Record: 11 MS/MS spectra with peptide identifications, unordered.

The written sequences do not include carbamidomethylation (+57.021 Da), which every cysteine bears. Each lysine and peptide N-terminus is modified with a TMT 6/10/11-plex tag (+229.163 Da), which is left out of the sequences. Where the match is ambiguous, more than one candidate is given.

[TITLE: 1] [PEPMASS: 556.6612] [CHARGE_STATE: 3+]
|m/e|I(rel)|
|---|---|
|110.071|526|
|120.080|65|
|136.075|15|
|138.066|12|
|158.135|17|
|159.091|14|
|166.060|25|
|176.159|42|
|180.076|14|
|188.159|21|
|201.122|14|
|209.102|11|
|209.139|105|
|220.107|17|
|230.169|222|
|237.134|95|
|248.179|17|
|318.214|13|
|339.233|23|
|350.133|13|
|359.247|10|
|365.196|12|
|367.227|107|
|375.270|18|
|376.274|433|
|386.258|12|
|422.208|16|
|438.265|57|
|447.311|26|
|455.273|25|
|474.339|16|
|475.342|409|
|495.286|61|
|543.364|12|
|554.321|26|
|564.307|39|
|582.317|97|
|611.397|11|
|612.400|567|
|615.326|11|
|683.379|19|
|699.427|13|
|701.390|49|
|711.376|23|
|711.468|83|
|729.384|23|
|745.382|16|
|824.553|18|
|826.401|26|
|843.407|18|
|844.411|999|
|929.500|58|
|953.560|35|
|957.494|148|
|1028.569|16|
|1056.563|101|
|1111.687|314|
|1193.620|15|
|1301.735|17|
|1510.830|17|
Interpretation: HAGSFDIVHVK (99%)
Molecular formula: C71[13C]8H124N18[15N]2O19 | Matched intensity: 85% | Bond coverage: 10 of 10 | Species: Nematostella vectensis
Matched peaks: 110.07 H immonium, 120.08 F immonium, 209.14 int VH-CO, 230.17 cleaved tag, 237.13 int VH, 339.23 a1, 350.13 int SFD, 359.25 y1-NH3, 365.20 b5(2+), 367.23 b1, 376.27 y1, 438.27 b2, 475.34 y2, 495.29 b3, 554.32 a4, 564.31 b4-H2O, 582.32 b4, 612.40 y3, 701.39 a5, 711.38 b5-H2O, 711.47 y4, 729.38 b5, 824.55 y5, 826.40 b6-H2O, 844.41 b6, 929.50 a7, 957.49 b7, 1028.57 a8, 1056.56 b8, 1193.62 b9, 1301.74 y10

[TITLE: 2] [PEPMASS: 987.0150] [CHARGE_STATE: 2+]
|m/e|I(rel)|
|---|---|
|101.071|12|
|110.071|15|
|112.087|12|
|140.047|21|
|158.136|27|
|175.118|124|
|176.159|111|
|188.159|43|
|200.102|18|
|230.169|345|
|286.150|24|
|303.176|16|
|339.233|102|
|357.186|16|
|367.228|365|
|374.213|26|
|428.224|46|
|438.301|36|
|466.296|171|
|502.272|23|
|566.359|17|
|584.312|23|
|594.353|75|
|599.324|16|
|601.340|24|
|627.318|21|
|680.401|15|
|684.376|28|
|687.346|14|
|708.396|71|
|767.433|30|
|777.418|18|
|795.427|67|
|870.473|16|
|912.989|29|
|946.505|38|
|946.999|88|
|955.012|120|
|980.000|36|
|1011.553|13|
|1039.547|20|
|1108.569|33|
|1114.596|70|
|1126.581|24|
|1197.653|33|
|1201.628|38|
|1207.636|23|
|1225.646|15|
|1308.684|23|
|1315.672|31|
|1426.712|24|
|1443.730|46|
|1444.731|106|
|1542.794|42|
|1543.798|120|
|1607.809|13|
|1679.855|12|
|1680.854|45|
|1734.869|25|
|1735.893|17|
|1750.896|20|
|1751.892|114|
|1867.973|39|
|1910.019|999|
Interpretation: HVQNSPFSVM[Oxidation]VQAQR (99%)
Molecular formula: C82[13C]4H138N25[15N]O25S | Matched intensity: 52% | Bond coverage: 13 of 14 | Species: Nematostella vectensis
Matched peaks: 101.07 Q immonium, 110.07 H immonium, 112.09 R-NH3 immonium, 175.12 y1, 230.17 cleaved tag, 286.15 y2-NH3, 303.18 y2, 339.23 a1, 357.19 y3-NH3, 367.23 b1, 374.21 y3, 438.30 a2, 466.30 b2, 502.27 y4, 566.36 a3, 584.31 y5-NH3, 594.35 b3, 601.34 y5, 680.40 a4, 684.38 y6-CH4SO, 708.40 b4, 767.43 a5, 777.42 b5-H2O, 795.43 b5, 870.47 y8-CH4SO, 955.01 p-CH4SO(2+), 1011.55 a7, 1039.55 b7, 1108.57 b8-H2O, 1114.60 y10-CH4SO, 1126.58 b8, 1197.65 a9, 1201.63 y11-CH4SO, 1207.64 b9-H2O, 1225.65 b9, 1308.68 b10-CH4SO, 1315.67 y12-CH4SO, 1443.73 y13-CH4SO, 1542.79 y14-CH4SO

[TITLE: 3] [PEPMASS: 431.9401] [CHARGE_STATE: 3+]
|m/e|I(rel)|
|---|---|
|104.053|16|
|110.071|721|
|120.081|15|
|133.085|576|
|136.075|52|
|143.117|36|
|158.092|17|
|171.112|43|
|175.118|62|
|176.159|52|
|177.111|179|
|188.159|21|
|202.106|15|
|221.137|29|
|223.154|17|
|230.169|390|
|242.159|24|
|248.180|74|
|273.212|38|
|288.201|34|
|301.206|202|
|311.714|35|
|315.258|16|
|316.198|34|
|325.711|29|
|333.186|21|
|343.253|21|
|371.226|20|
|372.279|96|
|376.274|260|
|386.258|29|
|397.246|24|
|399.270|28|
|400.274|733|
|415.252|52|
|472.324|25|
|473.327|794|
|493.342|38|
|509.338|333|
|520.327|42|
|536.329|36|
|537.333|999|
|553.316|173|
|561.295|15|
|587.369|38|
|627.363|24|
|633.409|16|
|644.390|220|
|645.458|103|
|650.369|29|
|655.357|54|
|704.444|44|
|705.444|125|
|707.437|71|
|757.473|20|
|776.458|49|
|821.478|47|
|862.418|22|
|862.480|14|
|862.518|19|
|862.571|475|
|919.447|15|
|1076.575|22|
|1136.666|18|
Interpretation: AVHIGNPK (99%)
Molecular formula: C53[13C]8H102N14[15N]2O14 | Matched intensity: 65% | Bond coverage: 7 of 7 | Species: Nematostella vectensis
Matched peaks: 110.07 H immonium, 143.12 int IG-CO, 171.11 int IG, 230.17 cleaved tag, 273.21 a1, 301.21 b1, 325.71 b4(2+), 372.28 a2, 376.27 y1, 400.27 b2, 473.33 y2, 509.34 a3, 537.33 b3, 587.37 y3, 627.36 y4-NH3, 644.39 y4, 707.44 b5, 757.47 y5, 821.48 b6

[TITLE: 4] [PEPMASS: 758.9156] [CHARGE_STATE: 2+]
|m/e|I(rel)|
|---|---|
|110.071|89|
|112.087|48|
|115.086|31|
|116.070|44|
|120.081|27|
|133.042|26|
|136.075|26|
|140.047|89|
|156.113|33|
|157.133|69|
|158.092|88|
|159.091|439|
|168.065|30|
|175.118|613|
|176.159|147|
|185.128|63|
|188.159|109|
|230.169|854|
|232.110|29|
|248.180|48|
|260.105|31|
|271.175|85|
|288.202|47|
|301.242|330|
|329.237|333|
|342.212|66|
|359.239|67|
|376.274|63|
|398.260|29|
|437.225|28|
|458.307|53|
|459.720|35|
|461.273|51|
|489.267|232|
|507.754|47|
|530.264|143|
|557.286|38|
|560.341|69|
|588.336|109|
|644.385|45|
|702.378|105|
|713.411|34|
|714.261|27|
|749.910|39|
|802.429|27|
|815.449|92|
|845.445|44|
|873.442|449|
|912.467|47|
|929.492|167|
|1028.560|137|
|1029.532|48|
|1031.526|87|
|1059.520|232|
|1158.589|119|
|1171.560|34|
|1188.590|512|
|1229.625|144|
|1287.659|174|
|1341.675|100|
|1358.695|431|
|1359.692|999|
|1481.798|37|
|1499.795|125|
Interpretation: VCVNGNWVAIR (99%)
Molecular formula: C64[13C]4H110N19[15N]O17S | Matched intensity: 66% | Bond coverage: 9 of 10 | Species: Nematostella vectensis
Matched peaks: 112.09 R-NH3 immonium, 133.04 C(cam) immonium, 157.13 int AI-CO, 158.09 y1-NH3, 159.09 W immonium, 175.12 y1, 185.13 int AI, 230.17 cleaved tag, 232.11 int CV-CO, 260.11 int CV, 271.18 y2-NH3, 288.20 y2, 301.24 a1, 329.24 b1, 342.21 y3-NH3, 359.24 y3, 458.31 y4, 461.27 a2, 489.27 b2, 560.34 a3, 588.34 b3, 644.39 y5, 702.38 b4, 749.91 p-H2O(2+), 815.45 y7, 845.45 a6, 873.44 b6, 912.47 y8-NH3, 929.49 y8, 1028.56 y9, 1031.53 a7, 1059.52 b7, 1158.59 b8, 1171.56 y10-NH3, 1188.59 y10, 1229.63 b9

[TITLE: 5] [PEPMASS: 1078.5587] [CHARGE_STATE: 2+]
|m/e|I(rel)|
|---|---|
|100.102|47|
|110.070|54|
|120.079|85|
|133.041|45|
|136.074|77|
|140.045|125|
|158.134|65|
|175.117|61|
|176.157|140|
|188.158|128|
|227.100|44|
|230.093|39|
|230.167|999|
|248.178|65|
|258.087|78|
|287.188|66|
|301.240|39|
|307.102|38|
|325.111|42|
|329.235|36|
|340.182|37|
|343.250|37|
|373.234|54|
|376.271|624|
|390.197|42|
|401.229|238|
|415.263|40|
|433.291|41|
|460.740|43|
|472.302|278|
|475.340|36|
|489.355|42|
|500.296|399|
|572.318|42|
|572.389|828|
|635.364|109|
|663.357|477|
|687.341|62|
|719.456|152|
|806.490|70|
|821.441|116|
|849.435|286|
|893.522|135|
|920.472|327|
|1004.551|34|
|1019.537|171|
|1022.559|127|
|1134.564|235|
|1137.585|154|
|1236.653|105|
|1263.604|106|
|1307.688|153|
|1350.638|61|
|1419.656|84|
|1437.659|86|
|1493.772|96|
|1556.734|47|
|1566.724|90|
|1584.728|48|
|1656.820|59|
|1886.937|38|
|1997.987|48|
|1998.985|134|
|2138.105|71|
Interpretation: GNVYWAVDESSFPVK (90%)
Molecular formula: C95[13C]8H152N20[15N]2O28 | Matched intensity: 80% | Bond coverage: 14 of 14 | Species: Nematostella vectensis
Matched peaks: 120.08 F immonium, 136.07 Y immonium, 230.17 cleaved tag, 287.19 b1, 373.23 a2, 376.27 y1, 401.23 b2, 472.30 a3, 475.34 y2, 500.30 b3, 572.39 y3, 635.36 a4, 663.36 b4, 719.46 y4, 806.49 y5, 821.44 a5, 849.44 b5, 893.52 y6, 920.47 b6, 1004.55 y7-H2O, 1019.54 b7, 1022.56 y7, 1134.56 b8, 1137.59 y8, 1236.65 y9, 1263.60 b9, 1307.69 y10, 1350.64 b10, 1419.66 b11-H2O, 1437.66 b11, 1493.77 y11, 1556.73 a12, 1566.72 b12-H2O, 1584.73 b12, 1656.82 y12

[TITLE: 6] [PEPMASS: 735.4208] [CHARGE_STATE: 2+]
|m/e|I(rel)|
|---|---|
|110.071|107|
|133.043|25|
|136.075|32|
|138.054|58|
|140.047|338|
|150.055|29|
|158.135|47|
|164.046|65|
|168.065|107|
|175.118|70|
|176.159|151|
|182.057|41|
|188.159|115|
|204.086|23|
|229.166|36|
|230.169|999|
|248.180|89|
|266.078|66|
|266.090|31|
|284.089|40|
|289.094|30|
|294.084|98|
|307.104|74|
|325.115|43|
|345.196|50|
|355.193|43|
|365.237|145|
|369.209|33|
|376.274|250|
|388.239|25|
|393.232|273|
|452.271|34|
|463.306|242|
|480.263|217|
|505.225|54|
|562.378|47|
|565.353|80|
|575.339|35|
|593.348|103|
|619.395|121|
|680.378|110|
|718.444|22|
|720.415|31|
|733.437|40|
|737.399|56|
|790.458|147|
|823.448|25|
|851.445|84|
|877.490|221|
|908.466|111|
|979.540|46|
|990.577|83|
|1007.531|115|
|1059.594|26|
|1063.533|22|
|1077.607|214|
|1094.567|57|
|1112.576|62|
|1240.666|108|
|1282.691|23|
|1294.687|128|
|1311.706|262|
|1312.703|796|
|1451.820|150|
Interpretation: YSLSGNGVSK (99%)
Molecular formula: C59[13C]8H110N14[15N]2O20 | Matched intensity: 53% | Bond coverage: 9 of 9
Matched peaks: 136.08 Y immonium, 230.17 cleaved tag, 365.24 a1, 376.27 y1, 393.23 b1, 452.27 a2, 463.31 y2, 480.26 b2, 562.38 y3, 565.35 a3, 575.34 b3-H2O, 593.35 b3, 619.40 y4, 680.38 b4, 733.44 y5, 737.40 b5, 790.46 y6, 823.45 a6, 851.45 b6, 877.49 y7, 908.47 b7, 979.54 a8, 990.58 y8, 1007.53 b8, 1059.59 y9-H2O, 1077.61 y9, 1094.57 b9

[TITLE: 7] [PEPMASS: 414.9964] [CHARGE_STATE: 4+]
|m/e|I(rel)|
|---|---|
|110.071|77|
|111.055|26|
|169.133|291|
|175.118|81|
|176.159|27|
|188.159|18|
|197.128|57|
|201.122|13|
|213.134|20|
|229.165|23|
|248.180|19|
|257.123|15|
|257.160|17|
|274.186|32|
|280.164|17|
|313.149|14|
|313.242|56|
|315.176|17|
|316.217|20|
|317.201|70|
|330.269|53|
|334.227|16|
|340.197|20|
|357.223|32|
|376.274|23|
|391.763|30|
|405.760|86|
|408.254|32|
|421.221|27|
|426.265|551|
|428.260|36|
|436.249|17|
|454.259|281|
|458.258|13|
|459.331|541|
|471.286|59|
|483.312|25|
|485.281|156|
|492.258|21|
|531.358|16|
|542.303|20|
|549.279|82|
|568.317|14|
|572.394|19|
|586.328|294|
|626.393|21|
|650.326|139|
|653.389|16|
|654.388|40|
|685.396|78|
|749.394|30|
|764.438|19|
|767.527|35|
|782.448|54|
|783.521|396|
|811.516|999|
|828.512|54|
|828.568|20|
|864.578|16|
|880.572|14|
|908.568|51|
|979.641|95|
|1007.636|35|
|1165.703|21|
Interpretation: SHKPVTGAM[Oxidation]VR (99%)
Molecular formula: C66[13C]8H127N19[15N]2O19S | Matched intensity: 74% | Bond coverage: 10 of 10
Matched peaks: 110.07 H immonium, 169.13 int PV-CO, 175.12 y1, 197.13 int PV, 201.12 int VT, 257.16 y2-NH3, 274.19 y2, 317.20 b1, 357.22 y3-CH4SO, 421.22 y3, 426.27 a2, 428.26 y4-CH4SO, 436.25 b2-H2O, 454.26 b2, 485.28 y5-CH4SO, 492.26 y4, 549.28 y5, 586.33 y6-CH4SO, 650.33 y6, 685.40 y7-CH4SO, 749.39 y7, 782.45 y8-CH4SO, 783.52 a3, 811.52 b3, 880.57 a4, 908.57 b4, 979.64 a5, 1007.64 b5, 1165.70 b7

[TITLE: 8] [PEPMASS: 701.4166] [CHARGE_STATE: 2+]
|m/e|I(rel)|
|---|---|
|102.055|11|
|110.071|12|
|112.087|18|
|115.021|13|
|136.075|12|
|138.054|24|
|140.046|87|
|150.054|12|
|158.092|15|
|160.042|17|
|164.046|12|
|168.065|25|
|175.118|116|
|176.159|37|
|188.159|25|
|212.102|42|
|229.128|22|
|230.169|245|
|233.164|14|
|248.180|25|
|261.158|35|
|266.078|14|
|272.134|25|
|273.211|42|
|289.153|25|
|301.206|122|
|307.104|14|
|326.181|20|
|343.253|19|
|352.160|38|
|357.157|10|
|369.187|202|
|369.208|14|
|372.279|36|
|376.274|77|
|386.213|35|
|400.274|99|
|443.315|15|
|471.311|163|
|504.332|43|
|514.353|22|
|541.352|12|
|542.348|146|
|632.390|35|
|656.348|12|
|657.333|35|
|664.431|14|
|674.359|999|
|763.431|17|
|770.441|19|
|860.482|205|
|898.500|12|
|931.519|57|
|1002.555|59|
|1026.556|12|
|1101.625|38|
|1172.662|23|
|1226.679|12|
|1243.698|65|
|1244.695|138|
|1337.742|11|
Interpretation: AVAAPMQQK (99%)
Molecular formula: C56[13C]8H110N14[15N]2O16S | Matched intensity: 39% | Bond coverage: 8 of 8 | Species: Nematostella vectensis
Matched peaks: 230.17 cleaved tag, 273.21 a1, 301.21 b1, 357.16 int PMQ, 372.28 a2, 376.27 y1, 400.27 b2, 443.32 a3, 471.31 b3, 504.33 y2, 514.35 a4, 542.35 b4, 632.39 y3, 763.43 y4, 770.44 b6, 860.48 y5, 898.50 b7, 931.52 y6, 1002.56 y7, 1026.56 b8, 1101.63 y8

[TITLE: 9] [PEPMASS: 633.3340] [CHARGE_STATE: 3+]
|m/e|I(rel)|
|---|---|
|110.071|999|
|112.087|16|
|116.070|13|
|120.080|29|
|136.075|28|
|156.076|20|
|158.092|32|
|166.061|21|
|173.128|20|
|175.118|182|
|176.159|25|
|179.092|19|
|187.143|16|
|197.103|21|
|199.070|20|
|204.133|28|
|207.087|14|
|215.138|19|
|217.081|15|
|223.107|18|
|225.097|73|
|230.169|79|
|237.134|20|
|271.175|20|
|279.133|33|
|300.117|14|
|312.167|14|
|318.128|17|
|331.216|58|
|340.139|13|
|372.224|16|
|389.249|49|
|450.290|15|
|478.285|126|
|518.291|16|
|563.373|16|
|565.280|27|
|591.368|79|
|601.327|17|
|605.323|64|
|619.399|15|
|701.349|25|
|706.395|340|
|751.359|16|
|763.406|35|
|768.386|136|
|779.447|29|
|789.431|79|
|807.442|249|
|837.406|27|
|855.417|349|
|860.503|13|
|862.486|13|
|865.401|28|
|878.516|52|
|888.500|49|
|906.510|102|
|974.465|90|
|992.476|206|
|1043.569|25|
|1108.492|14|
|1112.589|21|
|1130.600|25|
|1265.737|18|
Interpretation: TFIDTVHSYSETIR (99%)
Molecular formula: C82[13C]4H133N20[15N]O27 | Matched intensity: 90% | Bond coverage: 12 of 13 | Species: Nematostella vectensis
Matched peaks: 110.07 H immonium, 112.09 R-NH3 immonium, 120.08 F immonium, 136.08 Y immonium, 158.09 y1-NH3, 175.12 y1, 187.14 int TI-CO, 197.10 int HS-CO, 199.07 int DT-H2O, 207.09 int HS-H2O, 215.14 int TI, 217.08 int DT, 225.10 int HS, 230.17 cleaved tag, 237.13 int VH, 271.18 y2-NH3, 300.12 int SET-H2O, 318.13 int SET, 331.22 b1, 372.22 y3-NH3, 389.25 y3, 450.29 a2, 478.29 b2, 518.29 y4, 563.37 a3, 591.37 b3, 605.32 y5, 706.40 b4, 751.36 y6-NH3, 768.39 y6, 779.45 a5, 789.43 b5-H2O, 807.44 b5, 837.41 y7-H2O, 855.42 y7, 878.52 a6, 888.50 b6-H2O, 906.51 b6, 974.47 y8-H2O, 992.48 y8, 1043.57 b7, 1112.59 b8-H2O, 1130.60 b8

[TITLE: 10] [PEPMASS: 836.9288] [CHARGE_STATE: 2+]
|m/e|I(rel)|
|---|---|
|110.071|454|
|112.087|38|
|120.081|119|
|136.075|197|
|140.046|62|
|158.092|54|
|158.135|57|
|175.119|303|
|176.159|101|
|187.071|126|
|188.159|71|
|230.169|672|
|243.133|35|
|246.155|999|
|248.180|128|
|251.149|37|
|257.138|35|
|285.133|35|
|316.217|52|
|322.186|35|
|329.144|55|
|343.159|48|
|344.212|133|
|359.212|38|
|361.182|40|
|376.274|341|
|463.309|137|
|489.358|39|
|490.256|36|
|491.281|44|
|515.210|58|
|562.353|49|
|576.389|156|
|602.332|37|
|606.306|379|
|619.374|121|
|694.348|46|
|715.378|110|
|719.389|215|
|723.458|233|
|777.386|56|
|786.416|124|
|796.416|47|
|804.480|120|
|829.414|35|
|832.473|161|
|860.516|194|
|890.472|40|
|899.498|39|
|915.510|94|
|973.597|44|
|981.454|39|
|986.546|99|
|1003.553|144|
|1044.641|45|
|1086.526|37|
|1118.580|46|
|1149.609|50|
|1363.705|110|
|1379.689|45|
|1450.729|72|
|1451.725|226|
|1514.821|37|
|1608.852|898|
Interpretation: NFDLIM[Oxidation]AYVDAR (99%)
Molecular formula: C72[13C]4H118N17[15N]O22S | Matched intensity: 48% | Bond coverage: 9 of 11 | Species: Nematostella vectensis
Matched peaks: 112.09 R-NH3 immonium, 120.08 F immonium, 136.08 Y immonium, 158.09 y1-NH3, 175.12 y1, 230.17 cleaved tag, 246.16 y2, 316.22 a1, 344.21 b1, 361.18 y3, 491.28 b2, 606.31 b3, 694.35 y6, 719.39 b4, 777.39 y7-CH4SO, 804.48 a5, 832.47 b5, 890.47 y8-CH4SO, 915.51 b6-CH4SO, 986.55 b7-CH4SO, 1003.55 y9-CH4SO, 1118.58 y10-CH4SO, 1149.61 b8-CH4SO, 1363.71 b10-CH4SO

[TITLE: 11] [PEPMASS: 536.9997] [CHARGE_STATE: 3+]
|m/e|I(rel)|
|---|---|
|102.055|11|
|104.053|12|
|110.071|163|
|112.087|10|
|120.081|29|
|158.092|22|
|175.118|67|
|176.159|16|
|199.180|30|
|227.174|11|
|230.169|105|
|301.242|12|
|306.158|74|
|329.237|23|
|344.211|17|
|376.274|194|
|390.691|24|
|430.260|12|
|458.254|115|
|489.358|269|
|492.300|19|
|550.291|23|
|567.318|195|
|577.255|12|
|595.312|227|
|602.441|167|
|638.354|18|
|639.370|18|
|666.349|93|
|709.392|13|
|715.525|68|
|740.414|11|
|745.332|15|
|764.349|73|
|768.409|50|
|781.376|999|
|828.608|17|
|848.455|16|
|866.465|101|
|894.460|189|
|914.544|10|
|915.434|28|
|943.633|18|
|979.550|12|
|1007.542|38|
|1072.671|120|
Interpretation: NNHADLLILK (99%)
Molecular formula: C67[13C]8H127N17[15N]2O19 | Matched intensity: 83% | Bond coverage: 9 of 9 | Species: Nematostella vectensis
Matched peaks: 110.07 H immonium, 199.18 int LL-CO, 227.17 int LL, 230.17 cleaved tag, 344.21 b1, 376.27 y1, 430.26 a2, 458.25 b2, 489.36 y2, 567.32 a3, 595.31 b3, 602.44 y3, 638.35 a4, 666.35 b4, 715.53 y4, 764.35 b5-NH3, 781.38 b5, 828.61 y5, 866.47 a6, 894.46 b6, 943.63 y6, 979.55 a7, 1007.54 b7

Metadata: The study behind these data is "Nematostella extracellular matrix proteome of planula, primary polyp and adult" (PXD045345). The sample was taken from Nematostella vectensis. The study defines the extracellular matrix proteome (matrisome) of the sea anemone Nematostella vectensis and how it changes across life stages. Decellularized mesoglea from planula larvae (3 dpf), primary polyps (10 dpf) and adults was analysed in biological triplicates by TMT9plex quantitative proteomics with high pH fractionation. Enzyme: trypsin. These spectra were measured on Q Exactive.